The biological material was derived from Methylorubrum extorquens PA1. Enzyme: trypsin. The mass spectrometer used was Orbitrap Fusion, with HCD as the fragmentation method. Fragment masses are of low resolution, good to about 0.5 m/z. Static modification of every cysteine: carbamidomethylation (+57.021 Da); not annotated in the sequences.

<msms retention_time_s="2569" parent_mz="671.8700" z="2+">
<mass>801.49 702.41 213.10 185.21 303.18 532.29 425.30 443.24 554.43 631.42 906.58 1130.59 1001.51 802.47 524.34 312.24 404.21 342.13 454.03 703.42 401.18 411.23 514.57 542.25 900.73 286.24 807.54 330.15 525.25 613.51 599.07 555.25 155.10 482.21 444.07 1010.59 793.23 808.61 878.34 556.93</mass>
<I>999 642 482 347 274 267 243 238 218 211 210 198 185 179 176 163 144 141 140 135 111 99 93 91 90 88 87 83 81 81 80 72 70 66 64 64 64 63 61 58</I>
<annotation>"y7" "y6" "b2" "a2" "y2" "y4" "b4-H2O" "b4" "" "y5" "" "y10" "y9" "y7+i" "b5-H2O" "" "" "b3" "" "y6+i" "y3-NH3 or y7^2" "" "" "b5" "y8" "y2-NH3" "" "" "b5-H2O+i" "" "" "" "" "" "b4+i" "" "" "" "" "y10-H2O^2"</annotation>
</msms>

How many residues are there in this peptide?
12 residues in total.

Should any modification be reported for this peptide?
No modification to report.

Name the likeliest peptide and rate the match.
IVETVVAVNDQR - 99%

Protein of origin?
UDP-glucose 6-dehydrogenase (BK022_05820, A0A1S1P9W5), residues 284 to 295; number of other genes with the same peptide: 3.

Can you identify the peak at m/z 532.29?
That's y4 at m/z 532.29, in other words the last 4 residues (NDQR), charge 1+.